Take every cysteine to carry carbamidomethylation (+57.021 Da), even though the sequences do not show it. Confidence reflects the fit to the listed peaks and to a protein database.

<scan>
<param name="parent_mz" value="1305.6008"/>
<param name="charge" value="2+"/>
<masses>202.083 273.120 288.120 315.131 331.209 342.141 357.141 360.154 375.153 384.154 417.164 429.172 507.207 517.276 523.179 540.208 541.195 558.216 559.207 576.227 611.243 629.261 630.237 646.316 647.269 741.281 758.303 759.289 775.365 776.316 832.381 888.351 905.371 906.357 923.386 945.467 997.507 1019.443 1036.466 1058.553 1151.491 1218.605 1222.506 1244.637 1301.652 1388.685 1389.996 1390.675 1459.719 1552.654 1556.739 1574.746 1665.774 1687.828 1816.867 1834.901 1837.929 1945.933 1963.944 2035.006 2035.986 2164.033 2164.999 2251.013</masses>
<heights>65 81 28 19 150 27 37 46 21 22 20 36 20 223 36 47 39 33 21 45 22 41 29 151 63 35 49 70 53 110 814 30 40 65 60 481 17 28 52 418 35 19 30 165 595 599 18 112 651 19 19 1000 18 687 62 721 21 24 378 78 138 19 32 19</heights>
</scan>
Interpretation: SNASSEAEFLDASGWLLGEEGEGVR
Confidence in the match: very high, 99%
Mods: none
Elemental formula: C111H168N30O43
Error: -0.4 ppm
Share of listed intensity explained: 92%
Bond coverage: 20 of 24
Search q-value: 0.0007
Residues the ladder does not order: S1-N2, G21-E22, G23-R25
Ion assignments:
202.083	b2
273.120	b3
288.120	int. SEA
331.209	y3
342.141	b4-H2O
360.154	b4
375.153	int. ASSE
417.164	int. SEAE
429.172	b5-H2O
517.276	y5
558.216	b6-H2O
559.207	b6-NH3
576.227	b6
629.261	b7-H2O
630.237	b7-NH3
646.316	y6
647.269	b7
758.303	b8-H2O
759.289	b8-NH3
775.365	y7
776.316	b8
832.381	y8
905.371	b9-H2O
906.357	b9-NH3
923.386	b9
945.467	y9
1019.443	b10-NH3
1036.466	b10
1058.553	y10
1151.491	b11
1244.637	y11
1301.652	y12
1388.685	y13
1459.719	y14
1552.654	b15
1556.739	y15-H2O
1574.746	y15
1687.828	y16
1816.867	y17-H2O
1834.901	y17
1945.933	y18-H2O
1963.944	y18
2035.006	y19
2164.033	y20

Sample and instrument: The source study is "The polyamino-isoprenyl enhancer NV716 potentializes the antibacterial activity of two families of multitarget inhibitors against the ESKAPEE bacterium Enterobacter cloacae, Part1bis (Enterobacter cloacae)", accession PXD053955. The sample was obtained from Enterobacter cloacae. Experimental condition: strain: ATCC 23355; material: cell lysate; extract: streptavidin enrichment of click-labelled proteins. enzyme=trypsin. These spectra were measured on Q Exactive Plus. Note that fragments of known charge are reported as if singly charged.